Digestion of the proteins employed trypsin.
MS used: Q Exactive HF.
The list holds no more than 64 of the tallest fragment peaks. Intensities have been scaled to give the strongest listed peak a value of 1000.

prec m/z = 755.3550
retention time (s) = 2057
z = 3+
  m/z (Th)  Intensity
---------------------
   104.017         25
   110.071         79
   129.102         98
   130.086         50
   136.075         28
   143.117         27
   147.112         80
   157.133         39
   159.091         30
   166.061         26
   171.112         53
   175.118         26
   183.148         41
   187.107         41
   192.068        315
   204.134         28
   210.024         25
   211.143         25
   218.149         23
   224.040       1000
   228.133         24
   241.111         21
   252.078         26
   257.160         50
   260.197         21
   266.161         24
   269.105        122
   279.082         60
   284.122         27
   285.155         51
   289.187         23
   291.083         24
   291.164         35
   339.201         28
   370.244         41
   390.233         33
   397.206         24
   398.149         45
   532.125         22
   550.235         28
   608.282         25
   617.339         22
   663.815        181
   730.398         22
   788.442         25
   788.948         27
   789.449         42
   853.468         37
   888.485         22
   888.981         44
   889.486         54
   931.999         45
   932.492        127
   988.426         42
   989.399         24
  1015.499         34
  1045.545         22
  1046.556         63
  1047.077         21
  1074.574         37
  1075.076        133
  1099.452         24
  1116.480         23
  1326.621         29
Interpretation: MHEGQASEADIQNHVNGWIK (probable)
Chemical formula: C96H146N30O32S; Theoretical neutral mass: 2263.0440 Da; Precursor mass error: -0.4 ppm; Intensity explained: 15%; Bonds covered: 6 of 19; Observed mass: 2263.043 Da; Order taken from the database: M1-H2, G4-N13, H14-V15, N16-W18
Peak annotations: H immonium = 110.071 | y1-H2O = 129.102 | y1-NH3 = 130.086 | y1 = 147.112 | W immonium = 159.091 | a2 = 241.111 | y2 = 260.197 | b2 = 269.105 | b3 = 398.149 | y5 = 617.339 | y7 = 853.468